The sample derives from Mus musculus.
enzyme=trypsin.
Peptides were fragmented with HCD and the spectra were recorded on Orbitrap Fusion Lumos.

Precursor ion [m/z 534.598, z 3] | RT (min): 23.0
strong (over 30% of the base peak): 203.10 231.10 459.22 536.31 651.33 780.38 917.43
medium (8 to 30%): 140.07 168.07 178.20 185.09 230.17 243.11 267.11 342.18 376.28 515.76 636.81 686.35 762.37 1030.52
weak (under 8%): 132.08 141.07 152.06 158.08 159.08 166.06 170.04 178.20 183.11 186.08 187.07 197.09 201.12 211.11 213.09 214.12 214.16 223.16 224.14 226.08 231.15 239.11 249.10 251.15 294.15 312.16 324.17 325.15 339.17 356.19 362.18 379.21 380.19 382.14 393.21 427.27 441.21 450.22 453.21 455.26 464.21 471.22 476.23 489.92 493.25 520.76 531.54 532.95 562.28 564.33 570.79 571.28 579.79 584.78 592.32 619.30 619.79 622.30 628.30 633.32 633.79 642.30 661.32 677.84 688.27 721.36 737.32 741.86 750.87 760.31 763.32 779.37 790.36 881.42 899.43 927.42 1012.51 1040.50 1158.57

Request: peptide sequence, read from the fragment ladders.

Precursor m/z 534.598, charge 3+, neutral mass 1600.772 Da.

Here is the y series, read from the C-terminus and starting from water plus a proton (19.018):
y1 376.28: +357.26 = K(+229.16)
y2 536.31: +160.03 = C(+57.02)
y3 651.33: +115.02 = D
y4 780.38: +129.05 = E
y5 917.43: +137.05 = H
y6 1030.52: +113.09 = L/I
y7 1158.57: +128.05 = Q
From: last y ion; to: whole peptide (MH+); difference: 443.21 = residues left unassigned

The steps fix <gap 443.21>QLHEDC(cam)K(tmt), where a mass stands for residues that they leave open. L stands for leucine or isoleucine, which have the same mass.

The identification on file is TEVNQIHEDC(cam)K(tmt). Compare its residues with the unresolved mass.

TEVN accounts for the 443.21 gap (calc. 443.202).
Its calculated mass is 1600.772 Da, and the precursor gives 1600.772.

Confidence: 99%
Fragment annotation:
- a2, 203.10
- b2-H2O, 213.09
- internal VN, 214.12
- internal IH-CO, 223.16
- whole tag, 230.17
- b2, 231.10
- internal HE-CO, 239.11
- internal NQ, 243.11
- internal HE-H2O, 249.10
- internal IH, 251.15
- internal HE, 267.11
- b3-H2O, 312.16
- internal VNQ, 342.18
- internal NQI, 356.19
- internal IHE-H2O, 362.18
- y1, 376.28
- internal QIH, 379.21
- internal IHE, 380.19
- internal HED, 382.14
- y5-H2O²⁺, 450.22
- internal VNQI, 455.26
- y5²⁺, 459.22
- internal EVNQ, 471.22
- b8²⁺, 476.23
- internal NQIH, 493.25
- y6²⁺, 515.76
- y2, 536.31
- y7-H2O²⁺, 570.79
- y7-NH3²⁺, 571.28
- y7²⁺, 579.79
- y8-NH3²⁺, 628.30
- y3-H2O, 633.32
- y8²⁺, 636.81
- y3, 651.33
- y9-NH3²⁺, 677.84
- y9²⁺, 686.35
- y10-H2O²⁺, 741.86
- y10²⁺, 750.87
- y4-H2O, 762.37
- y4, 780.38
- y5-H2O, 899.43
- y5, 917.43
- y6-H2O, 1012.51
- y6, 1030.52
- y7, 1158.57